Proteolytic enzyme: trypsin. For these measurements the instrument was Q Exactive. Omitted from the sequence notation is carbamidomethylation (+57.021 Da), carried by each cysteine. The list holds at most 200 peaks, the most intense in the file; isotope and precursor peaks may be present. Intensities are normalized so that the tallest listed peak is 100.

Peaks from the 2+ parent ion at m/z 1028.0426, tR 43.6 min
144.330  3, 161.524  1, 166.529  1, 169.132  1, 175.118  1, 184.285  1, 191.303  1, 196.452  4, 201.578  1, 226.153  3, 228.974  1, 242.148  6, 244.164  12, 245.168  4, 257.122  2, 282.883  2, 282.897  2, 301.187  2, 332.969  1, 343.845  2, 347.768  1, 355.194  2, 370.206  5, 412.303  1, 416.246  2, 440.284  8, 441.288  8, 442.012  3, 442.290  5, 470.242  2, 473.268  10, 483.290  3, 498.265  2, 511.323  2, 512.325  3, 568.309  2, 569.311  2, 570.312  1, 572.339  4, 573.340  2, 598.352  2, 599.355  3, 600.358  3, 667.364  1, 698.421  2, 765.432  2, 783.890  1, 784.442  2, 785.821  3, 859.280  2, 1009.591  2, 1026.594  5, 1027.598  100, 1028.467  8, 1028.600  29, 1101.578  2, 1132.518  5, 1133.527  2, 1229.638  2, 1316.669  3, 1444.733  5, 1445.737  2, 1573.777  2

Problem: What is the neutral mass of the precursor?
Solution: Neutral mass: 2054.071 Da; formula: (m/z − 1.00728) × 2.

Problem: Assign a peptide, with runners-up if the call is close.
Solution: IQQLQQSQQSSQVVGPTKA
Match confidence: 0.99

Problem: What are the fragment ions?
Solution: 242.148 b2, 301.187 y3-18, 355.194 internal-VGPT, 370.206 b3, 416.246 y4, 473.268 y5, 483.290 b4, 498.265 internal-QQLQ, 572.339 y6, 573.340 y6+i, 1101.578 y11, 1229.638 y12, 1316.669 y13, 1444.733 y14, 1445.737 y14+i

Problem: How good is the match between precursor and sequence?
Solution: theoretical_mz=1028.0451; error=-2.4 ppm.

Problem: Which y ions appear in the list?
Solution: y4, y5, y6, y11, y12, y13 and y14.

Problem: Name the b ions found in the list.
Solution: b2, b3 and b4.